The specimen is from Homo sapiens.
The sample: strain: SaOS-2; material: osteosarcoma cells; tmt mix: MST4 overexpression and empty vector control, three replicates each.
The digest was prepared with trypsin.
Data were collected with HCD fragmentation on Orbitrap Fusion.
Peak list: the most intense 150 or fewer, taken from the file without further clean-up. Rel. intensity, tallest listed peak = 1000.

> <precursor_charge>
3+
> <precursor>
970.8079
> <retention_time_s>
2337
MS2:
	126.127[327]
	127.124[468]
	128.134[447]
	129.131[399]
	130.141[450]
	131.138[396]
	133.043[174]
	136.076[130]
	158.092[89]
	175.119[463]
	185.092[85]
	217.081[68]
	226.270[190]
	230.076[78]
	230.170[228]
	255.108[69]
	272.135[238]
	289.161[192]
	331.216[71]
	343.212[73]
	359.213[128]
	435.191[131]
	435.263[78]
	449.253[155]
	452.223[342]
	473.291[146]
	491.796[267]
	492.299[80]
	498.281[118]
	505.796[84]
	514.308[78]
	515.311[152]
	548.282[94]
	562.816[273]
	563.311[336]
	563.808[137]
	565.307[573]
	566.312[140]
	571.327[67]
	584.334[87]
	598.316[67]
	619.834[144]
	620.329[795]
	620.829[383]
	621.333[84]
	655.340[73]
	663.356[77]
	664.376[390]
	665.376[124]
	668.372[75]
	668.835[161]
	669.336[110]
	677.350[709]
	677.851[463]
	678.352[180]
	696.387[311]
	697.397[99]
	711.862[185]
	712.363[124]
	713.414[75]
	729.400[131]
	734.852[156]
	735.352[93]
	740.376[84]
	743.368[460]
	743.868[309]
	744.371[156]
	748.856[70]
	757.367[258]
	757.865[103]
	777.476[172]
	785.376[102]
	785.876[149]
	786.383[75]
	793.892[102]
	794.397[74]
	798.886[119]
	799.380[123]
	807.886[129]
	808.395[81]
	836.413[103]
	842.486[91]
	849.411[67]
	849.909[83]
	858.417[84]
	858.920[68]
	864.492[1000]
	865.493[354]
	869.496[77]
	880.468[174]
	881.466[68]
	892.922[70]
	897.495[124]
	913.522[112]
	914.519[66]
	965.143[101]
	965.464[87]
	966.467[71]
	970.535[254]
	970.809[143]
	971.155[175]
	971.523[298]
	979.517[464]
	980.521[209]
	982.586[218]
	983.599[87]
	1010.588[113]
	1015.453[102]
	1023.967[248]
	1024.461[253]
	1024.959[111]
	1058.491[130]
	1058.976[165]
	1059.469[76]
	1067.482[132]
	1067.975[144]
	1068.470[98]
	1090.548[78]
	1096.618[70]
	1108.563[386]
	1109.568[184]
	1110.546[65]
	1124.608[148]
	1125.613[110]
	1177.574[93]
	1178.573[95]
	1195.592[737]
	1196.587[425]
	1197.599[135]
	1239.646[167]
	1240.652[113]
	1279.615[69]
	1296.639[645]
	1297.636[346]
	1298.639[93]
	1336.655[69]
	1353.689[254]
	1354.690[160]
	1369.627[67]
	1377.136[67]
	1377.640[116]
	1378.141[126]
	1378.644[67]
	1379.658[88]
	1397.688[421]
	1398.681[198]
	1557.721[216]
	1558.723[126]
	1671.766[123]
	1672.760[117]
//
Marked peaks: 175.12 is y1 +R, 289.16 is y2 +N, 452.22 is y3 +Y, 565.31 is y4 +L, 664.38 is y5 +V, 864.49 is y7 +SL, 979.52 is y8 +D, 1108.56 is y9 +E, 1195.59 is y10 +S, 1296.64 is y11 +T, 1397.69 is y12 +T, 1557.72 is y13 +C(+57.02), 1671.77 is y14 +N, 359.21 is b1 +(+229.16)-E, 515.31 is b2 +R, 713.41 is b4 +PT, 897.50 is b6 +PS, 449.25 is b6^2, 1010.59 is b7 +L, 505.80 is b7^2, 562.82 is b8^2 +N, 1239.65 is b9 +N(+0.98), 620.33 is b9^2, 1353.69 is b10 +N, 677.35 is b10^2, 757.37 is b11^2 +C(+57.02), 807.89 is b12^2 +T, 858.42 is b13^2 +T, 1023.97 is b16^2 +SED, 1067.48 is b17^2 +S, 158.09 is y1-NH3, 272.14 is y2-NH3, 548.28 is y4-NH3, 1090.55 is y9-H2O, 1177.57 is y10-H2O, 1178.57 is y10-NH3, 1279.62 is y11-NH3, 498.28 is b2-NH3, 696.39 is b4-NH3, 880.47 is b6-NH3, 1336.66 is b10-NH3, 668.84 is b10-NH3^2, 748.86 is b11-NH3^2, 798.89 is b12-H2O^2, 849.41 is b13-H2O^2, 849.91 is b13-NH3^2, 892.92 is b14-H2O^2, 1015.45 is b16-NH3^2, 1058.98 is b17-NH3^2, 331.22 is a1, 982.59 is a7, 970.81 is p^3, 185.09 is int. PS, 217.08 is int. SE, 230.08 is int. NN(+0.98), 133.04 is imm C(cam), 136.08 is imm Y, 230.17 is intact tag, 126.13 is tag reporter, 127.12 is tag reporter, 128.13 is tag reporter, 129.13 is tag reporter, 130.14 is tag reporter, 131.14 is tag reporter, 566.31 is y4 13C, 620.83 is b9^2 13C, 621.33 is b9^2 13C2, 665.38 is y5 13C, 669.34 is b10-NH3^2 13C, 677.85 is b10^2 13C, 678.35 is b10^2 13C2, 697.40 is b4-NH3 13C, 757.87 is b11^2 13C, 799.38 is b12-H2O^2 13C, 858.92 is b13^2 13C, 865.49 is y7 13C, 881.47 is b6-NH3 13C, 980.52 is y8 13C, 1024.46 is b16^2 13C, 1024.96 is b16^2 13C2, 1059.47 is b17-NH3^2 13C, 1067.98 is b17^2 13C, 1068.47 is b17^2 13C2, 1109.57 is y9 13C, 1196.59 is y10 13C, 1197.60 is y10 13C2, 1240.65 is b9 13C, 1297.64 is y11 13C, 1298.64 is y11 13C2, 1354.69 is b10 13C, 1398.68 is y12 13C, 1558.72 is y13 13C, 1672.76 is y14 13C
ID: (+229.16)-ERPTPSLNN(+0.98)NC(+57.02)TTSEDSLVLYNR [fairly confident, 95%]
Chemical formula: C118[13C]4H197N34[15N]O45S
Calculated mass: 2909.4028 Da
Precursor mass error: -0.3 ppm
Backbone bonds with an ion: 20 of 22
Protein: Bifunctional glutamate/proline--tRNA ligase (EPRS1, P07814)
Organism: Homo sapiens
Precursor neutral mass: 2909.402 Da
Order taken from the database: P3-T4, P5-S6